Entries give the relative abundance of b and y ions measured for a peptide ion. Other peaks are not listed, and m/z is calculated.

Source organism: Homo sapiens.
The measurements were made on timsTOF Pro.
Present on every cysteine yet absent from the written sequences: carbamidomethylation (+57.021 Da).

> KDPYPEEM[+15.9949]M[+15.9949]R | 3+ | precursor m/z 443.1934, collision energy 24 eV
244.1292;56 b2 / 322.1544;68 y2 / 341.1819;46 b3 /
412.6675;90 y6++ / 469.1898;97 y3 / 504.2453;100 b4 /
598.2324;31 y4 / 600.2390;31 y9++ / 601.2980;31 b5 /
727.2750;49 y5 / 730.3406;40 b6 / 824.3277;37 y6 /
859.3832;29 b7

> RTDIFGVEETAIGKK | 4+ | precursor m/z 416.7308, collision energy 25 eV
332.2292;68 y3 / 373.1830;79 b3 / 445.3133;66 y4 /
486.2671;67 b4 / 516.3504;68 y5 / 574.7828;98 b10++ /
617.3981;58 y6 / 633.3355;62 b5 / 690.3569;100 b6 /
875.4833;25 y8

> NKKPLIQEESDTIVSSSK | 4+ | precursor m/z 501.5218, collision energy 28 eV
234.1448;57 y2 / 321.1768;34 y3 / 371.2401;48 b3 /
408.2089;100 y4 / 411.7634;52 b7++ / 468.2929;69 b4 /
476.2847;41 b8++ / 507.2773;67 y5 / 540.8060;44 b9++ /
581.3770;30 b5 / 584.3220;43 b10++ / 591.2802;42 y11++ /
620.3614;43 y6 / 641.8355;29 b11++ / 692.3594;26 b12++ /
694.4610;38 b6 / 721.4091;39 y7 / 768.3936;23 y14++ /
798.4356;33 b14++ / 822.5196;12 b7 / 951.5622;5 b8 /
1080.6047;10 b9

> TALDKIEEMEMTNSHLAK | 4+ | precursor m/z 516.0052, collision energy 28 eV
218.1499;40 y2 / 286.1761;100 b3 / 331.2340;29 y3 /
385.7114;91 y7++ / 386.2160;21 b7++ / 451.2317;44 y8++ /
468.2929;99 y4 / 555.3250;75 y5 / 581.2732;88 y10++ /
642.3821;47 b6 / 645.7945;82 y11++ / 669.3679;84 y6 /
766.8578;45 y13++ / 770.4155;52 y7 / 771.4247;49 b7 /
797.3604;45 b14++ / 830.9053;61 y14++ / 888.4188;58 y15++ /
900.4673;87 b8 / 901.4560;50 y8 / 1030.4987;67 y9 /
1161.5391;53 y10

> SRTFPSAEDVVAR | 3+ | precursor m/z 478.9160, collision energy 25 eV
345.1881;25 b3 / 345.2245;50 y3 / 438.7141;53 b8++ /
444.2929;54 y4 / 472.2458;66 y9++ / 492.2565;38 b4 /
496.2276;65 b9++ / 559.3198;30 y5 / 676.3413;56 b6 /
688.3624;100 y6 / 747.3784;35 b7 / 759.3995;40 y7 /
846.4316;29 y8 / 876.4210;42 b8 / 991.4479;35 b9

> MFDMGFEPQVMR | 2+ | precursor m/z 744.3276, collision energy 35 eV
279.1162;29 b2 / 394.1431;100 b3 / 405.2278;23 y3 /
525.1836;22 b4 / 533.2864;32 y4 / 582.2051;20 b5 /
630.3392;61 y5 / 729.2735;32 b6 / 759.3818;65 y6 /
858.3161;12 b7 / 906.4502;49 y7 / 963.4717;46 y8 /
1094.5122;44 y9 / 1209.5391;9 y10 / 1356.6075;18 y11

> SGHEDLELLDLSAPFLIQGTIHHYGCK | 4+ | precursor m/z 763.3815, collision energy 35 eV
364.1649;21 y3 / 401.1767;25 y6++ / 411.1623;24 b4 /
441.2036;100 b8++ / 497.7456;56 b9++ / 508.2426;52 y8++ /
526.1892;65 b5 / 527.2283;34 y4 / 555.2591;55 b10++ /
611.8011;64 b11++ / 639.2733;41 b6 / 655.3171;52 b12++ /
657.3246;44 y11++ / 664.2872;44 y5 / 713.8666;30 y12++ /
768.3159;98 b7 / 787.4008;46 y13++ / 801.3461;23 y6 /
835.9272;54 y14++ / 871.4458;46 y15++ / 881.4000;56 b8 /
914.4301;30 y7 / 914.9618;37 y16++ / 971.5038;80 y17++ /
994.4840;19 b9 / 1015.4778;14 y8 / 1029.0173;43 y18++ /
1072.4993;33 y9 / 1109.5110;68 b10 / 1200.5579;32 y10 /
1313.6420;28 y11 / 1380.6642;11 b13

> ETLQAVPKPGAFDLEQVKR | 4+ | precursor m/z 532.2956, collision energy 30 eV
386.7374;60 y6++ / 402.2823;59 y3 / 472.2402;44 b4 /
517.7851;97 y8++ / 530.3409;57 y4 / 543.2773;33 b5 /
553.3036;73 y9++ / 581.8144;63 y10++ / 620.3402;46 b12++ /
630.3408;75 y11++ / 642.3457;36 b6 / 659.3835;94 y5 /
694.3882;68 y12++ / 739.3985;6 b7 / 742.9146;60 y13++ /
772.4676;100 y6 / 887.4945;72 y7 / 1034.5629;48 y8 /
1105.6000;36 y9 / 1259.6743;27 y11 / 1484.8220;44 y13

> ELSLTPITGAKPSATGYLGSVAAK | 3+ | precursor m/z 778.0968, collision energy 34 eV
243.1339;43 b2 / 289.1870;28 y3 / 330.1660;42 b3 /
433.2425;65 y9++ / 443.2500;35 b4 / 475.2875;23 y5 /
532.3090;64 y6 / 544.2977;60 b5 / 641.3505;15 b6 /
645.3930;26 y7 / 710.8934;19 y15++ / 739.4041;66 y16++ /
754.4345;20 b7 / 789.9279;54 y17++ / 808.4564;27 y8 /
846.4700;49 y18++ / 855.4822;17 b8 / 865.4778;40 y9 /
894.9963;93 y19++ / 945.5202;100 y20++ / 966.5255;39 y10 /
983.5408;24 b10 / 1002.0622;42 y21++ / 1037.5626;31 y11 /
1045.5782;40 y22++ / 1124.5946;26 y12 / 1221.6473;19 y13 /
1477.8009;16 y16